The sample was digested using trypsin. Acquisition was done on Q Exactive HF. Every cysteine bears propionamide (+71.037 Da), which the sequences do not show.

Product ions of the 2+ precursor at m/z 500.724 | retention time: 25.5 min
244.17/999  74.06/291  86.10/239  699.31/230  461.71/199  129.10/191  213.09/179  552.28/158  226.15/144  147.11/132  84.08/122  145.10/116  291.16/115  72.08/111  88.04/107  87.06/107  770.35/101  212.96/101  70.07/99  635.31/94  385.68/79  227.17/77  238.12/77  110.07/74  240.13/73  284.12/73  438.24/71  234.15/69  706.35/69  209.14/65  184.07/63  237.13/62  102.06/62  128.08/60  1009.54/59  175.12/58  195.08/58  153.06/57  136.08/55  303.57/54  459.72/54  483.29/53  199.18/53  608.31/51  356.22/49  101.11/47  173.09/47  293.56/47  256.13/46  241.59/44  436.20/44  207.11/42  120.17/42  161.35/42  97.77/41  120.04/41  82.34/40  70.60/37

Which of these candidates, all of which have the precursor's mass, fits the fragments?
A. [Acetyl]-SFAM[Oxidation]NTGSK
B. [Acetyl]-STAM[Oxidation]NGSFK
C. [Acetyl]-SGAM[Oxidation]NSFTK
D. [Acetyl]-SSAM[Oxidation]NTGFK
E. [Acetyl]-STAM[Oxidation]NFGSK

The answer is E. A count of matched b and y ions gives 4 for A, 7 for B, 2 for C, 2 for D and 9 for E.

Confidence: 0.99
Matched peaks:
| m/z | ion |
|---|---|
| 147.11 | y1 |
| 234.15 | y2 |
| 291.16 | y3 |
| 438.24 | y4 |
| 552.28 | y5 |
| 699.31 | y6 |
| 770.35 | y7 |
| 385.68 | y7++ |
| 436.20 | y8++ |
| 129.10 | y1-H2O |
| 635.31 | y6-CH4SO |
| 706.35 | y7-CH4SO |
| 213.09 | b2-H2O |
| 284.12 | b3-H2O |
| 102.06 | a1 |
| 74.06 | imm T |
| 84.08 | imm K-NH3 |
| 87.06 | imm N |
| 101.11 | imm K |